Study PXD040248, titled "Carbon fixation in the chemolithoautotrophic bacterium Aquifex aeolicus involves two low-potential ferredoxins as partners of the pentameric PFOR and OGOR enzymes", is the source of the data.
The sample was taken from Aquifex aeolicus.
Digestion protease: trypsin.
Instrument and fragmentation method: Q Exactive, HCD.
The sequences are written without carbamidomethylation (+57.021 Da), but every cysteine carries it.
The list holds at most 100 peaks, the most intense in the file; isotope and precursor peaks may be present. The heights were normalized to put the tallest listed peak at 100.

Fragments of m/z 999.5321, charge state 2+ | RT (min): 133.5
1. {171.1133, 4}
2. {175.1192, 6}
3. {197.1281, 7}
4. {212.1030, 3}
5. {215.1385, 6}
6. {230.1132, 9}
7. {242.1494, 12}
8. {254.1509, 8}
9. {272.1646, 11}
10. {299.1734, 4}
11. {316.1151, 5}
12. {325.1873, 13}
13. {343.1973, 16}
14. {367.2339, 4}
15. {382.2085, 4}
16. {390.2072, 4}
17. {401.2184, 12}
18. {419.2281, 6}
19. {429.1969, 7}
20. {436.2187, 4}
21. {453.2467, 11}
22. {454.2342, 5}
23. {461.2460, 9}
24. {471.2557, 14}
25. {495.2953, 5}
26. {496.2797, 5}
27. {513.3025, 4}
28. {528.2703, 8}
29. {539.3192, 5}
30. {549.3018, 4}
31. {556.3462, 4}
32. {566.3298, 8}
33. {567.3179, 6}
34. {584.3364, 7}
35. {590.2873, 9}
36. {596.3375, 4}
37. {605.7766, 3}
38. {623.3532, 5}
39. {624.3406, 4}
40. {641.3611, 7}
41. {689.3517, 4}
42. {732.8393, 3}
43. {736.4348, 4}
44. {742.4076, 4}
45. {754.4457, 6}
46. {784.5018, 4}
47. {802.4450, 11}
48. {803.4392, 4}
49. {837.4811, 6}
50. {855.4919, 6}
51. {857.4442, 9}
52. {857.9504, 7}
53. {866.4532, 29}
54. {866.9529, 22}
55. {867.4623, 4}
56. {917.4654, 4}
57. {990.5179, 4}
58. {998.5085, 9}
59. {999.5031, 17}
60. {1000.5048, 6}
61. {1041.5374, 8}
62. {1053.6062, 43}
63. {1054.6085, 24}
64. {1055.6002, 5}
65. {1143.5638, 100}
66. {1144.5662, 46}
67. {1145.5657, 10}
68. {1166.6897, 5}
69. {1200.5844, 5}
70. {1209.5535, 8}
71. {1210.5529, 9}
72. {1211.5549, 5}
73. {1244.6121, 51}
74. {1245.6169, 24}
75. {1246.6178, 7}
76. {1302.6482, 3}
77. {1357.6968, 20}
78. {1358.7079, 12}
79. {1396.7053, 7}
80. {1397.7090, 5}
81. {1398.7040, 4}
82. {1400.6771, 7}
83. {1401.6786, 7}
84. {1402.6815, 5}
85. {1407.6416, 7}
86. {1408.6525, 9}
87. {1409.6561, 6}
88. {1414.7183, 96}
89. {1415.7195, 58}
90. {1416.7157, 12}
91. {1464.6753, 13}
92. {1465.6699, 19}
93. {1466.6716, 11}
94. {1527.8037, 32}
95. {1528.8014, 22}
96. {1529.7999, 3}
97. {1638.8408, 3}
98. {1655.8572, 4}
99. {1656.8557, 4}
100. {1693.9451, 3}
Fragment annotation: 175.12 y1+ +R, 390.21 y3+ +TN, 461.25 y4+ +A, 590.29 y5+ +E, 689.35 y6+ +V, 802.45 y7+ +L, 917.47 y8+ +D, 1143.56 y10+ +PE, 1244.61 y11+ +T, 1357.70 y12+ +L, 1414.72 y13+ +G, 1527.80 y14+ +I, 1655.86 y15+ +Q, 242.15 b3+ +GAL, 343.20 b4+ +T, 471.26 b5+ +Q, 584.34 b6+ +I, 641.36 b7+ +G, 754.45 b8+ +L, 855.49 b9+ +T, 1396.71 y13-H2O+, 1638.84 y15-NH3+, 325.19 b4-H2O+, 453.25 b5-H2O+, 454.23 b5-NH3+, 566.33 b6-H2O+, 567.32 b6-NH3+, 623.35 b7-H2O+, 624.34 b7-NH3+, 736.43 b8-H2O+, 837.48 b9-H2O+, 556.35 a6+, 990.52 prec-H2O++, 171.11 IG internal, 197.13 LT-H2O internal, 212.10 TQ-H2O internal, 215.14 LT internal, 230.11 TQ internal, 299.17 QIG internal, 1144.57 y10+ isotope, 1145.57 y10+ 2nd isotope, 1245.62 y11+ isotope, 1246.62 y11+ 2nd isotope, 1358.71 y12+ isotope, 1397.71 y13-H2O+ isotope, 1398.70 y13-H2O+ 2nd isotope, 1415.72 y13+ isotope, 1416.72 y13+ 2nd isotope, 1528.80 y14+ isotope, 1529.80 y14+ 2nd isotope, 1656.86 y15+ isotope
Leading candidate: GALTQIGLTPEDLVEATNR
Confidence in the match: secure
Modifications: none; Formula: C85H144N24O31; Cleavages seen: 14 of 18; Stretches of unproven order: G1-L3, P10-E11, T17-N18